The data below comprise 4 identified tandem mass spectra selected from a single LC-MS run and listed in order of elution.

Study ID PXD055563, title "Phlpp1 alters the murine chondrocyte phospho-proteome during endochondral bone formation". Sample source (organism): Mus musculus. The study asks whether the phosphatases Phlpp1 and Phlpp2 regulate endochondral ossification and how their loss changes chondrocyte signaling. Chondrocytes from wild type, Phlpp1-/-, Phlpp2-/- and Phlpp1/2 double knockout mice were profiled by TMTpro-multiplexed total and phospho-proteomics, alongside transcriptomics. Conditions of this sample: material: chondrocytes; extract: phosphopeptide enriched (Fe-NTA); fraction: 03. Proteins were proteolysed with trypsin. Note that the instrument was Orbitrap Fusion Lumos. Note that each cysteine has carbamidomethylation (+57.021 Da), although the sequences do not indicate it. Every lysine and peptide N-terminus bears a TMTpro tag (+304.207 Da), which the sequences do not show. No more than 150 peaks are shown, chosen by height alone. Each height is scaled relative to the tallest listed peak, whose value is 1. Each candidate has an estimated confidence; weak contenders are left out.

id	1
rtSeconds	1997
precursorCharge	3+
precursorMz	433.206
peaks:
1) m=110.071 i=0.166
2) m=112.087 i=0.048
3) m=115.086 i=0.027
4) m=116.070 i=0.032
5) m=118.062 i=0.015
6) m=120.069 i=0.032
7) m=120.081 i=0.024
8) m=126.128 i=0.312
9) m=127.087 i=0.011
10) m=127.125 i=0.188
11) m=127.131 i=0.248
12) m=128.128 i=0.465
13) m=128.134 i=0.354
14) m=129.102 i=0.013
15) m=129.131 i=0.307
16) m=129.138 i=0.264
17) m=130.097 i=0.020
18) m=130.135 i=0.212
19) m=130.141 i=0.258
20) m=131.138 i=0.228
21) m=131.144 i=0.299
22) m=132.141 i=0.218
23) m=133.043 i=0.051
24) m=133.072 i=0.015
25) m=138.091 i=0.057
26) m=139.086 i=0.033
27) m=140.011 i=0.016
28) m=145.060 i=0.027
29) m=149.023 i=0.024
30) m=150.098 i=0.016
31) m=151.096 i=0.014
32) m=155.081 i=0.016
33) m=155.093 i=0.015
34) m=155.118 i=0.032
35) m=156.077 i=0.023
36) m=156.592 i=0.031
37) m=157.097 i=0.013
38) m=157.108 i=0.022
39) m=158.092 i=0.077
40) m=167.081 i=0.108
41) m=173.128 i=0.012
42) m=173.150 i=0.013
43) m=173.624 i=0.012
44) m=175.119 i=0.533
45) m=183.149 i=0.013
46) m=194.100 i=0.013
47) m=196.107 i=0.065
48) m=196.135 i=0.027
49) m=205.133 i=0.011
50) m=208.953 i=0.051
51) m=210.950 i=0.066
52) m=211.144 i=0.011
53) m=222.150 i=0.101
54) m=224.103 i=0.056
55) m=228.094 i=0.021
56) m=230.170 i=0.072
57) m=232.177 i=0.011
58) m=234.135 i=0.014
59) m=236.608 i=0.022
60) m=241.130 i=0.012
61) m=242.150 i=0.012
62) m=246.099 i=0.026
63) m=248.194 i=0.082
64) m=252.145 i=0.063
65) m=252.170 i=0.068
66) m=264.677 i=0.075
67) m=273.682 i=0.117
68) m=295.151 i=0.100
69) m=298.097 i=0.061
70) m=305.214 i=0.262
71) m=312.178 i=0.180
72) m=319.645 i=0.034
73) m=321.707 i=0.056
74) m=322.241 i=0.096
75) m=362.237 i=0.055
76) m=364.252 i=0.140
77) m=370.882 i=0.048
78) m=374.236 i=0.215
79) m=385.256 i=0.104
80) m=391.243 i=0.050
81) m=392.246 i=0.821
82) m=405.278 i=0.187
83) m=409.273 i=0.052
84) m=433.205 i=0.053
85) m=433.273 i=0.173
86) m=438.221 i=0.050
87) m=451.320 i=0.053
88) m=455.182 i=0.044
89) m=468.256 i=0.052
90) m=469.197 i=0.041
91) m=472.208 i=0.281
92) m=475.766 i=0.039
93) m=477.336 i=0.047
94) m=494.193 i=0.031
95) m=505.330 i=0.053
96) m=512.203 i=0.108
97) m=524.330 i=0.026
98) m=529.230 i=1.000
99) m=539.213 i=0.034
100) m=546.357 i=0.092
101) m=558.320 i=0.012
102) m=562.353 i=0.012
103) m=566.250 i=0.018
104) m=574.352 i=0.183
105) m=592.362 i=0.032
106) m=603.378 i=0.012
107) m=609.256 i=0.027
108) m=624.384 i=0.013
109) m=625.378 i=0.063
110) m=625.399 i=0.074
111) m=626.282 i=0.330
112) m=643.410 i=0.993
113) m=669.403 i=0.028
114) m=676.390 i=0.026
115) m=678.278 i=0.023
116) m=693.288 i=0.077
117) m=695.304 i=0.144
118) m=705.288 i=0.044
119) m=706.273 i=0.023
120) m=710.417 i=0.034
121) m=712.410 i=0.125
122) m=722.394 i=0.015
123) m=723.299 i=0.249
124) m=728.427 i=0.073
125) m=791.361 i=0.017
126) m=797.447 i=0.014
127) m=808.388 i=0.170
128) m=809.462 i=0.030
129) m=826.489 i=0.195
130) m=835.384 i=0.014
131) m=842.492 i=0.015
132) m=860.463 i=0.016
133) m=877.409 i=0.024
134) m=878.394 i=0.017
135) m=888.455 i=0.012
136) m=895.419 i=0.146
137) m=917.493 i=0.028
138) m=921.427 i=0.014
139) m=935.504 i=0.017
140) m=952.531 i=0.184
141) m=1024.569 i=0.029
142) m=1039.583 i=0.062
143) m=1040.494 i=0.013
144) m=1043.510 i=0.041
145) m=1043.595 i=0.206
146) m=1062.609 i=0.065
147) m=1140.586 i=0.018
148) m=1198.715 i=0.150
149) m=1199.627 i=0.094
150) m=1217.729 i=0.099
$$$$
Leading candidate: SIS[Phospho]PGCHR (almost certain)
Molecular formula: C44[13C]7H86N15[15N]2O18PS
Marked peaks: 110.071 -> Imm-H, 112.087 -> Imm-R-NH3, 126.128 -> tag reporter, 127.087 -> PG-CO internal, 127.125 -> tag reporter, 127.131 -> tag reporter, 128.128 -> tag reporter, 128.134 -> tag reporter, 129.131 -> tag reporter, 129.138 -> tag reporter, 130.135 -> tag reporter, 130.141 -> tag reporter, 131.138 -> tag reporter, 131.144 -> tag reporter, 132.141 -> tag reporter, 133.043 -> Imm-C(cam), 155.081 -> PG internal, 156.592 -> y2++, 157.108 -> y1-H2O, 158.092 -> y1-NH3, 175.119 -> y1, 228.094 -> y3-NH3++, 236.608 -> y3++, 295.151 -> y2-NH3, 298.097 -> CH internal, 305.214 -> intact tag, 312.178 -> y2, 364.252 -> a1, 392.246 -> b1, 433.205 -> precursor+++, 455.182 -> y3-NH3, 472.208 -> y3, 477.336 -> a2, 505.330 -> b2, 512.203 -> y4-NH3, 529.230 -> y4, 574.352 -> b3-H3PO4, 609.256 -> y5-NH3, 626.282 -> y5, 695.304 -> y6-H3PO4, 728.427 -> b5-H3PO4, 808.388 -> b5-H2O, 888.455 -> b6-H3PO4

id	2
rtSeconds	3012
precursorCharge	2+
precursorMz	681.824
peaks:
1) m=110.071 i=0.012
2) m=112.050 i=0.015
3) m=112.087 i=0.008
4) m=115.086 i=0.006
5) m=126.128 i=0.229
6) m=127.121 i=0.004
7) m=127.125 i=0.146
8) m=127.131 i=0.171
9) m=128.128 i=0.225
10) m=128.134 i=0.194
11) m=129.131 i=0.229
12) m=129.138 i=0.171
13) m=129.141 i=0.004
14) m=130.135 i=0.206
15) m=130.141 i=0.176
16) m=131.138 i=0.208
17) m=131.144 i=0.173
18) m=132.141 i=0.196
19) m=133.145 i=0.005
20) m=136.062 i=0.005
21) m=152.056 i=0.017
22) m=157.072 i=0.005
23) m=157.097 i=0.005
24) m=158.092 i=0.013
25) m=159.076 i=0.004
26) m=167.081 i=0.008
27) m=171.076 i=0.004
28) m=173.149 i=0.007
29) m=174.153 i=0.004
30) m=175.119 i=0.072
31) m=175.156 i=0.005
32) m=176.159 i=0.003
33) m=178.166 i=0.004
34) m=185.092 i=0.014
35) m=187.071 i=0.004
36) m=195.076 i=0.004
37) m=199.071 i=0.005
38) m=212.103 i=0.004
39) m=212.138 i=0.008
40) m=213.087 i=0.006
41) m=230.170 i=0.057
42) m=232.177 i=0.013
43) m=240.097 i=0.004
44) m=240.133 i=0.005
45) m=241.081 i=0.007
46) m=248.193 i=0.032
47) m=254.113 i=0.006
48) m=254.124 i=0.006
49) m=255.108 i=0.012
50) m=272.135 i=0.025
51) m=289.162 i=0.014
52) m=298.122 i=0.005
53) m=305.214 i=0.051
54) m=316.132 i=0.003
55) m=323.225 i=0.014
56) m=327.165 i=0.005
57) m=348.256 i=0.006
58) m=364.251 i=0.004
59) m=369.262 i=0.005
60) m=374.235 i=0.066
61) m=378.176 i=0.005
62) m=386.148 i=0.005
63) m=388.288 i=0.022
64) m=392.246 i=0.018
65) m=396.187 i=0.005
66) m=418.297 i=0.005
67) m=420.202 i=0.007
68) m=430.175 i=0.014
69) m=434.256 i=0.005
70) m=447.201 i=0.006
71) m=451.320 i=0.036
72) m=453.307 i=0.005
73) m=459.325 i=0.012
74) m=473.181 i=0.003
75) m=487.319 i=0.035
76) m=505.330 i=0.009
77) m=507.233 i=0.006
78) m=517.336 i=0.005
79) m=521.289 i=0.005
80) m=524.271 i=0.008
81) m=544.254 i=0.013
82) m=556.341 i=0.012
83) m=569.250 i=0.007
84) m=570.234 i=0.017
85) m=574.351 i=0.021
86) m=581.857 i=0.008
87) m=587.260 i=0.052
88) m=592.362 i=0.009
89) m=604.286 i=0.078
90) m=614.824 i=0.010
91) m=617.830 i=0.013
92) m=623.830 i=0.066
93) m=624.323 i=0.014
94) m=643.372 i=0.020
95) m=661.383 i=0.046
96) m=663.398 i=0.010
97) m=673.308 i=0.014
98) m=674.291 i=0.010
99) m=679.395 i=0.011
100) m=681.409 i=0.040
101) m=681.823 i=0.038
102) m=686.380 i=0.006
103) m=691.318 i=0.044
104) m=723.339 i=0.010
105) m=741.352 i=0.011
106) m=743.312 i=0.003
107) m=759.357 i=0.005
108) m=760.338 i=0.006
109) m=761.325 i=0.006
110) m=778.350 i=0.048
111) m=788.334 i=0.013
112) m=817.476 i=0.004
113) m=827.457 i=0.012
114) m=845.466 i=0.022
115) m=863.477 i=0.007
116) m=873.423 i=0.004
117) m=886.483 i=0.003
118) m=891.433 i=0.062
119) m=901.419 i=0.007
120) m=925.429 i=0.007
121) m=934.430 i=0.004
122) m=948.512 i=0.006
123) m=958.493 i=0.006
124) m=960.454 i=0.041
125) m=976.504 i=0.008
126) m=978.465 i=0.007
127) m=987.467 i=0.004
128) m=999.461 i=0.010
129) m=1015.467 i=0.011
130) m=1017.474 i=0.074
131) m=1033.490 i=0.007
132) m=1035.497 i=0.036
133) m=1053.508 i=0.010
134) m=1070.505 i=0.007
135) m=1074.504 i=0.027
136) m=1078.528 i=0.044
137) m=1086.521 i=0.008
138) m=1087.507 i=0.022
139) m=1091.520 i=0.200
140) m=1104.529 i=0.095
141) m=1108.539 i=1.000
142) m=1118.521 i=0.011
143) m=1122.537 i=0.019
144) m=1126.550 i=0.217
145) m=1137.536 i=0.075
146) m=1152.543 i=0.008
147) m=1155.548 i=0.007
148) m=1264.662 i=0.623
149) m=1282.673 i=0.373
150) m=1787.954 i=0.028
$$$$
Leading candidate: S[Phospho]ISSPSMNR (highly likely)
Molecular formula: C46[13C]7H93N14[15N]2O21PS
Marked peaks: 112.087 -> Imm-R-NH3, 126.128 -> tag reporter, 127.121 -> tag reporter, 127.125 -> tag reporter, 127.131 -> tag reporter, 128.128 -> tag reporter, 128.134 -> tag reporter, 129.131 -> tag reporter, 129.138 -> tag reporter, 129.141 -> tag reporter, 130.135 -> tag reporter, 130.141 -> tag reporter, 131.138 -> tag reporter, 131.144 -> tag reporter, 132.141 -> tag reporter, 133.145 -> tag reporter, 158.092 -> y1-NH3, 175.119 -> y1, 272.135 -> y2-NH3, 289.162 -> y2, 305.214 -> intact tag, 420.202 -> y3, 487.319 -> b2-H3PO4, 507.233 -> y4, 574.351 -> b3-H3PO4, 587.260 -> y5-NH3, 604.286 -> y5, 661.383 -> b4-H3PO4, 673.308 -> precursor-NH3++, 674.291 -> y6-NH3, 681.823 -> precursor++, 691.318 -> y6, 741.352 -> b4-H2O, 759.357 -> b4, 760.338 -> y7-H2O, 761.325 -> y7-NH3, 778.350 -> y7, 845.466 -> b6-H3PO4, 873.423 -> y8-H2O, 891.433 -> y8, 925.429 -> b6-H2O, 976.504 -> b7-H3PO4

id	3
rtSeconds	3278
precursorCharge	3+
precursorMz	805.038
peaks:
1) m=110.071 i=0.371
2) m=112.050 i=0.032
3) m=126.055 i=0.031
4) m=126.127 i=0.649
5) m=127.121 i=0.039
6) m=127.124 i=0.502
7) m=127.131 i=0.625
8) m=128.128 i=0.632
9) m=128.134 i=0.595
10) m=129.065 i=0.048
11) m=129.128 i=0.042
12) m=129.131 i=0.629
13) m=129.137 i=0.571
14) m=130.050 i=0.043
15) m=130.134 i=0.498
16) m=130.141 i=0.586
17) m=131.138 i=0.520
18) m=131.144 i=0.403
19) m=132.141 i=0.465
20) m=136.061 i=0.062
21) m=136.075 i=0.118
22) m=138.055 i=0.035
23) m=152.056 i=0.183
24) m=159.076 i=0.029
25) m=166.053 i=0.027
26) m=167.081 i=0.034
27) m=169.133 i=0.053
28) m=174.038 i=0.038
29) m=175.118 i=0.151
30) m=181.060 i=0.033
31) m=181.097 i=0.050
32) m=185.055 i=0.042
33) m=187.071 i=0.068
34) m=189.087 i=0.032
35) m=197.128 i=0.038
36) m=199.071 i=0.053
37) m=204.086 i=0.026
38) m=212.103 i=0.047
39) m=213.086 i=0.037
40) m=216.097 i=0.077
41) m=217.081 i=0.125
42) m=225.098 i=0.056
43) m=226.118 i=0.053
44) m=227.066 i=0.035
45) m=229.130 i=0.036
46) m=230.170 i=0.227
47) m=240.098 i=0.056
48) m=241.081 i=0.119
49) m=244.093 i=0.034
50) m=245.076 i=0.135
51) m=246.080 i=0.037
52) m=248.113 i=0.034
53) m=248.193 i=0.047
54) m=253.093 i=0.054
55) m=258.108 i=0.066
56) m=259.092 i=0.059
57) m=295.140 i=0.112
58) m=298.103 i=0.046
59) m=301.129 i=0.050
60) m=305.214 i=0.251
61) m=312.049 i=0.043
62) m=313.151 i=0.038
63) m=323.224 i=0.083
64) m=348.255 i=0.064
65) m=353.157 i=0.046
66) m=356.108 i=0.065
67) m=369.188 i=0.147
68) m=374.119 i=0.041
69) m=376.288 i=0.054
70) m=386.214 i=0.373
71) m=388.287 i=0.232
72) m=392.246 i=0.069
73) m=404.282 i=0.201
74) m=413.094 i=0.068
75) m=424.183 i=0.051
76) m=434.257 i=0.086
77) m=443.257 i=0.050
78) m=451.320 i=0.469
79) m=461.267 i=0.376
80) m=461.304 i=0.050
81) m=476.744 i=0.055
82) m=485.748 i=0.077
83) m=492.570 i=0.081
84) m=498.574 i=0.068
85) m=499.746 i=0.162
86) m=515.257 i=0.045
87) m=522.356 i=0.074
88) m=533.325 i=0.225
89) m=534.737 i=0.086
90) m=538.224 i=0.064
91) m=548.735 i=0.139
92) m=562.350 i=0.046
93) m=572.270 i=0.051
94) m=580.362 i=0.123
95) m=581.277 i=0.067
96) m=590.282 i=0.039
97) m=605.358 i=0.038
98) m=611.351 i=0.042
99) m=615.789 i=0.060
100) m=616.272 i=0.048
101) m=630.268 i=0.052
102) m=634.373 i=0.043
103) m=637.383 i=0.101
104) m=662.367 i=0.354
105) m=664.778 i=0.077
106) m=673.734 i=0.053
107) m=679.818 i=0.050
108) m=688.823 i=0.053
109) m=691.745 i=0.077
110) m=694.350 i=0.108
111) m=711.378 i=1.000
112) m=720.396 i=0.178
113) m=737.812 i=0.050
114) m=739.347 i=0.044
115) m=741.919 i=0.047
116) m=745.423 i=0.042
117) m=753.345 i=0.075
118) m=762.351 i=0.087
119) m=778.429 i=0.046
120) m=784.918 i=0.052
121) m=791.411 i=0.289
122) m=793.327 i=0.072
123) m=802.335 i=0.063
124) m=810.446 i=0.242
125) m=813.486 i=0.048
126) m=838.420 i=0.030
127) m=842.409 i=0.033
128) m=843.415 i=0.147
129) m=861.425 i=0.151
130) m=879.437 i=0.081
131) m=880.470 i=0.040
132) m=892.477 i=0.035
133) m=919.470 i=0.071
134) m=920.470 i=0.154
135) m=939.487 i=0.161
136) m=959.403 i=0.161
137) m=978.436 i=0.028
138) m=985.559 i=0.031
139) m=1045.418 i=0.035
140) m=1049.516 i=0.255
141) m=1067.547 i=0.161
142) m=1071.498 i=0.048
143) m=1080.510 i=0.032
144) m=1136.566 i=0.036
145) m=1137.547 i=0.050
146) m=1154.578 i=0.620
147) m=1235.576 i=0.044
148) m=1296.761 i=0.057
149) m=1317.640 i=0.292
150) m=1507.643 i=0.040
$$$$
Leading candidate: SS[Phospho]PSTDHYSQEVPVEPNR (highly likely)
Molecular formula: C93[13C]7H155N26[15N]2O39P
Marked peaks: 110.071 -> Imm-H, 126.127 -> tag reporter, 127.121 -> tag reporter, 127.124 -> tag reporter, 127.131 -> tag reporter, 128.128 -> tag reporter, 128.134 -> tag reporter, 129.128 -> tag reporter, 129.131 -> tag reporter, 129.137 -> tag reporter, 130.134 -> tag reporter, 130.141 -> tag reporter, 131.138 -> tag reporter, 131.144 -> tag reporter, 132.141 -> tag reporter, 136.075 -> Imm-Y, 169.133 -> VP-CO internal, 175.118 -> y1, 189.087 -> ST internal, 197.128 -> VP internal, 199.071 -> TD-H2O internal, 212.103 -> PN internal, 216.097 -> SQ internal, 217.081 -> TD internal, 225.098 -> DH-CO internal, 240.098 -> QE-H2O internal, 253.093 -> DH internal, 258.108 -> QE internal, 301.129 -> HY internal, 305.214 -> intact tag, 369.188 -> y3-NH3, 386.214 -> y3, 392.246 -> b1, 461.267 -> b2-H3PO4, 499.746 -> b7-H3PO4++, 515.257 -> y4, 538.224 -> PSTDH internal, 548.735 -> b7++, 581.277 -> b8-H3PO4++, 630.268 -> b8++, 664.778 -> b9-H2O++, 688.823 -> b10-H3PO4++, 694.350 -> y6-NH3, 711.378 -> y6, 737.812 -> b10++, 753.345 -> b11-H3PO4++, 793.327 -> b11-H2O++, 802.335 -> b11++, 810.446 -> y7, 861.425 -> b6-H3PO4, 939.487 -> y8, 959.403 -> b6, 1067.547 -> y9, 1136.566 -> y10-H2O, 1137.547 -> y10-NH3, 1154.578 -> y10, 1317.640 -> y11

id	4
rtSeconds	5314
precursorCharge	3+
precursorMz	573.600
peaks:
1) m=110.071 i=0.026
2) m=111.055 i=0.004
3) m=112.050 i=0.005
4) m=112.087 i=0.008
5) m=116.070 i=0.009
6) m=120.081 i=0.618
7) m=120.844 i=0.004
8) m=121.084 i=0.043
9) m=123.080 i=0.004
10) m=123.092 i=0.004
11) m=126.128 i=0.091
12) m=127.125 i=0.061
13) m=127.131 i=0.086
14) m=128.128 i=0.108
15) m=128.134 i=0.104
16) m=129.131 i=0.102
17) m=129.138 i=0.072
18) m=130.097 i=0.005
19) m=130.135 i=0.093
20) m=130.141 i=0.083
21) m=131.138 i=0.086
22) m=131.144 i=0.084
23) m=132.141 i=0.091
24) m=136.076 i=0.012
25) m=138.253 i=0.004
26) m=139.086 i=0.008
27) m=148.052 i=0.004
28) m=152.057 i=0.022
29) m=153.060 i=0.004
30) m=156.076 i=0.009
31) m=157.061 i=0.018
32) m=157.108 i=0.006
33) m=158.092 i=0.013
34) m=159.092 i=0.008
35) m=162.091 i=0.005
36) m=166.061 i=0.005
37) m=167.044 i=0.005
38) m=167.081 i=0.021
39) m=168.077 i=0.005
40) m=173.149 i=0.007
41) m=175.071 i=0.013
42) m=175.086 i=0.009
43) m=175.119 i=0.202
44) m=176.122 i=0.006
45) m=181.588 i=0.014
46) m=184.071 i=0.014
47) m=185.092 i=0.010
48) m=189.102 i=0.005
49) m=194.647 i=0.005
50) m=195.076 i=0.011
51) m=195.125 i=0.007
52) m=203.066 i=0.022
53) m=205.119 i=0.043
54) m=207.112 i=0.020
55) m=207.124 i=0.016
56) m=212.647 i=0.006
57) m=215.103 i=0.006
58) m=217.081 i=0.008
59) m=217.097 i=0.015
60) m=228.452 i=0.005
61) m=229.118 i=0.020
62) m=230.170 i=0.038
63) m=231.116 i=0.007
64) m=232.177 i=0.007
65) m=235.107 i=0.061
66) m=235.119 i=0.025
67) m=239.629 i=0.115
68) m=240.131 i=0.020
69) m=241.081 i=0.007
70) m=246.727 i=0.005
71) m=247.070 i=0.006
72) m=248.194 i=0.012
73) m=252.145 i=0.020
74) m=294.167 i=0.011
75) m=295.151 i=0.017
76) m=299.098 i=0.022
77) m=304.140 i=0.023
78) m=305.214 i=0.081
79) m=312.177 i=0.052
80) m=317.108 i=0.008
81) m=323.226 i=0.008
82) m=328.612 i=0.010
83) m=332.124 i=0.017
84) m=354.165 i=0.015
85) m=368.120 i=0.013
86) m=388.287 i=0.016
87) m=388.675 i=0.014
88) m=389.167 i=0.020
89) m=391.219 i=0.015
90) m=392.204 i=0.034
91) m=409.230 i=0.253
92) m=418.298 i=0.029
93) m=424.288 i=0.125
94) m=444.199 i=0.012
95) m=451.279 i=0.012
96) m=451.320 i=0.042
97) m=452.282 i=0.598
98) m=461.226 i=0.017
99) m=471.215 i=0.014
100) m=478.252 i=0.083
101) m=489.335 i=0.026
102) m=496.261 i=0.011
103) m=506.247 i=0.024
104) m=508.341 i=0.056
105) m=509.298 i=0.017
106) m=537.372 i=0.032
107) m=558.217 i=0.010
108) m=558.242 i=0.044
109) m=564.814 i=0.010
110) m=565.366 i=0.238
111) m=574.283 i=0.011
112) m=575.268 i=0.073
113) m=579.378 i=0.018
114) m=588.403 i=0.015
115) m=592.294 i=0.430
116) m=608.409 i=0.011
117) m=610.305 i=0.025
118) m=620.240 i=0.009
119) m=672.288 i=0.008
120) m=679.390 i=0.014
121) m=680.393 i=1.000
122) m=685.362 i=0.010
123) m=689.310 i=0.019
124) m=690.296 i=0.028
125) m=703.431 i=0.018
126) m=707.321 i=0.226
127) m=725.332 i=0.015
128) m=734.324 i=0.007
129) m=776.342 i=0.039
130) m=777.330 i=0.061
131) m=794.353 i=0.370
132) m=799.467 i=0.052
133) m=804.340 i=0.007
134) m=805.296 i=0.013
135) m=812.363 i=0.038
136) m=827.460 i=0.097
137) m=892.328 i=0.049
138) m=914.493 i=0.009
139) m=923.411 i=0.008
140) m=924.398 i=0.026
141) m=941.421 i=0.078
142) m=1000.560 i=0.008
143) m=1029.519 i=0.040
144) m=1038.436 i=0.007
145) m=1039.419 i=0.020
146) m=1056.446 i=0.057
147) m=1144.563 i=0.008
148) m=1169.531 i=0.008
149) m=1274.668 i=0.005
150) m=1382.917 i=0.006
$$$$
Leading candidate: FLDFSDNS[Phospho]PHR (almost certain)
Molecular formula: C67[13C]7H109N18[15N]2O25P
Marked peaks: 110.071 -> Imm-H, 112.087 -> Imm-R-NH3, 120.081 -> Imm-F, 121.084 -> Imm-F iso1, 126.128 -> tag reporter, 127.125 -> tag reporter, 127.131 -> tag reporter, 128.128 -> tag reporter, 128.134 -> tag reporter, 129.131 -> tag reporter, 129.138 -> tag reporter, 130.135 -> tag reporter, 130.141 -> tag reporter, 131.138 -> tag reporter, 131.144 -> tag reporter, 132.141 -> tag reporter, 157.108 -> y1-H2O, 158.092 -> y1-NH3, 175.071 -> SD-CO internal, 175.119 -> y1, 176.122 -> y1 iso1, 203.066 -> SD internal, 205.119 -> y3++, 207.112 -> FS-CO internal, 207.124 -> PH-CO internal, 217.097 -> FS-H2O internal, 229.118 -> LD internal, 235.107 -> FS internal, 235.119 -> PH internal, 239.629 -> y4-H3PO4++, 240.131 -> y4-H3PO4++ iso1, 294.167 -> y2-H2O, 295.151 -> y2-NH3, 299.098 -> SDN-H2O internal, 305.214 -> intact tag, 312.177 -> y2, 317.108 -> SDN internal, 354.165 -> y6-H3PO4++, 391.219 -> y3-H2O, 392.204 -> y3-NH3, 409.230 -> y3, 424.288 -> a1, 452.282 -> b1, 471.215 -> y8-H3PO4++, 478.252 -> y4-H3PO4, 537.372 -> a2, 558.217 -> y4-H2O, 565.366 -> b2, 592.294 -> y5-H3PO4, 680.393 -> b3, 707.321 -> y6-H3PO4, 794.353 -> y7-H3PO4, 799.467 -> a4, 805.296 -> y6, 827.460 -> b4, 892.328 -> y7, 914.493 -> b5, 941.421 -> y8-H3PO4, 1029.519 -> b6, 1056.446 -> y9-H3PO4, 1169.531 -> y10-H3PO4